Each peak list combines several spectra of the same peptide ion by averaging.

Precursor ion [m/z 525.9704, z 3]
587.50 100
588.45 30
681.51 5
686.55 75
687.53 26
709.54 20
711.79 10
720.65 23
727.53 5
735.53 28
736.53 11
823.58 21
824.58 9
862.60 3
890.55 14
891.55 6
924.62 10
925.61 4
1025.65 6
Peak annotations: {"587.50": "y5+", "686.55": "y6+ +V", "823.58": "y7+ +H", "924.62": "y8+ +T", "1025.65": "y9+ +T", "890.55": "b8+", "735.53": "b7-H2O+", "862.60": "a8+", "588.45": "y5+ M+1", "687.53": "y6+ M+1", "736.53": "b7-H2O+ M+1", "824.58": "y7+ M+1", "891.55": "b8+ M+1", "925.61": "y8+ M+1"}
Top hit: SRPPITTHVLDIAR - 90%
PTMs: none
Formula: C69H118N22O20
Calculated monoisotopic mass: 1574.8893 Da
Explained intensity: 85%

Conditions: Sample origin: Zea mays. The peptide ions were fragmented by HCD. Fragment masses are of low resolution, good to about 0.5 m/z.